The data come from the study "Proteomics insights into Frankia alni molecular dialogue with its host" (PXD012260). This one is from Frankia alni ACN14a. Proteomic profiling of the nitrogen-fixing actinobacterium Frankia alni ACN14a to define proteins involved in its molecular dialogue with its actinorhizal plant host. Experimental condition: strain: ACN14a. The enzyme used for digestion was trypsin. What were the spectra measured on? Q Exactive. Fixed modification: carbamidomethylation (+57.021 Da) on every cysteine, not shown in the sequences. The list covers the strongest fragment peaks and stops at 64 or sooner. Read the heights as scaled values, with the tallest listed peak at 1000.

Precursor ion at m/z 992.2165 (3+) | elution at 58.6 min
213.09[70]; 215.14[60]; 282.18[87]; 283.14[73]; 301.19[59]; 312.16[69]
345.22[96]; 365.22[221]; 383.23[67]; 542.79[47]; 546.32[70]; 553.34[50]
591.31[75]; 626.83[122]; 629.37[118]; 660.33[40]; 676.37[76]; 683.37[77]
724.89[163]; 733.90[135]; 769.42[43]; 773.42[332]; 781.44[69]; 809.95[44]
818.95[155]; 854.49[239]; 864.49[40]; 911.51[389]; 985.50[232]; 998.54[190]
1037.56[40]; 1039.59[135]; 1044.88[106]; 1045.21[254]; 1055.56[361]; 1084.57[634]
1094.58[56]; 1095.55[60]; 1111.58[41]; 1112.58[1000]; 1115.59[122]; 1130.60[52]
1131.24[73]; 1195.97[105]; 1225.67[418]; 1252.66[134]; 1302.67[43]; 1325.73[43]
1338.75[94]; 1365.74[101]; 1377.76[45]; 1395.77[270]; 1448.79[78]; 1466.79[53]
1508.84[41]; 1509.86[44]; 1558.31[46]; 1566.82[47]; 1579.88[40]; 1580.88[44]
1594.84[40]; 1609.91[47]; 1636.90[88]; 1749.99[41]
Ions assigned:
345.22 → y3
629.37 → y7
854.49 → y9
911.51 → y10
998.54 → y11
1055.56 → y12
1112.58 → y13
1225.67 → y14
1338.75 → y15
1395.77 → y16
1609.91 → y18
660.33 → b6
773.42 → b7
985.50 → b9
1084.57 → b10
542.79 → b10(2+)
591.31 → b11(2+)
1252.66 → b12
626.83 → b12(2+)
1365.74 → b13
683.37 → b13(2+)
1466.79 → b14
733.90 → b14(2+)
1579.88 → b15
1636.90 → b16
818.95 → b16(2+)
1749.99 → b17
1037.56 → y12-18
1095.55 → y13-17
1377.76 → y16-18
1448.79 → b14-18
724.89 → b14-18(2+)
781.44 → b15-18(2+)
809.95 → b16-18(2+)
213.09 → PD internal
215.14 → LT internal
282.18 → PAL internal
283.14 → GPQ internal
312.16 → PDV internal
383.23 → PALT internal
553.34 → PALTIG internal
1580.88 → b15 M+1
Suggested sequence: TSTDRVLPDVPALTIGILGGSGPQGGGLGLR (0.99)
Chemical formula: C129H220N38O42; Error: +1.0 ppm; Intensity explained: 79%; Bonds covered: 18 of 30; Source protein: Oxidoreductase (FRAAL5173, Q0RFD3); Organism: Frankia alni; Observed mass: 2973.628 Da